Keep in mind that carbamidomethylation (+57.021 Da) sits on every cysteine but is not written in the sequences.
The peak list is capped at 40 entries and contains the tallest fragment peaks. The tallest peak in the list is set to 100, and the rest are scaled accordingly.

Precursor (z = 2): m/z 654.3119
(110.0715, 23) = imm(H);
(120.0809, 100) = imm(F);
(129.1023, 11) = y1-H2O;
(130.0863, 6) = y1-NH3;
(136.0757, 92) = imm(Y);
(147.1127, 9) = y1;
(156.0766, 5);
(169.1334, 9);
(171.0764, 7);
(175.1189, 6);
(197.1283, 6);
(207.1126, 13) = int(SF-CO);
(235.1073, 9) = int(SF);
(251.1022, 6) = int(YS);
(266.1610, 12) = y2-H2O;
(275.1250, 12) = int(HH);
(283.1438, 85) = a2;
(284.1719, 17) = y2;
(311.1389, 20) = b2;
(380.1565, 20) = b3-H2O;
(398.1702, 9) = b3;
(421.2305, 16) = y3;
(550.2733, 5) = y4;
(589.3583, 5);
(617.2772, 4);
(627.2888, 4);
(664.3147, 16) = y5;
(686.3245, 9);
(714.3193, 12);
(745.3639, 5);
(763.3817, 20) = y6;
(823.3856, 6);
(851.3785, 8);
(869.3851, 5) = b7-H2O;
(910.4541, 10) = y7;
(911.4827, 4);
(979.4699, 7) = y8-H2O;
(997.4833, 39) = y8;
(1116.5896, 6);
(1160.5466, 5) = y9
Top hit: FYSFVNEHHK
Posterior probability: 99%
Lower-ranked matches: none found
PTMs: none; Calculated monoisotopic mass: 1306.6095 Da; Mass error: -0.2 ppm; Matched intensity: 86%; Observed mass: 1306.609 Da; Order not shown by the fragments: none

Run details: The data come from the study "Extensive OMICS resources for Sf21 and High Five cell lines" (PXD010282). Species listed for the study: Spodoptera frugiperda and Trichoplusia ni. The sample: strain: Sf21; material: cells; extract: tryptic peptides, high pH reversed-phase prefractionated; method: MaxQuant Andromeda peak list, HCD FTMS. Proteins were cut into peptides with trypsin. Fragment peaks have been charge-reduced to 1+ wherever their charge could be determined.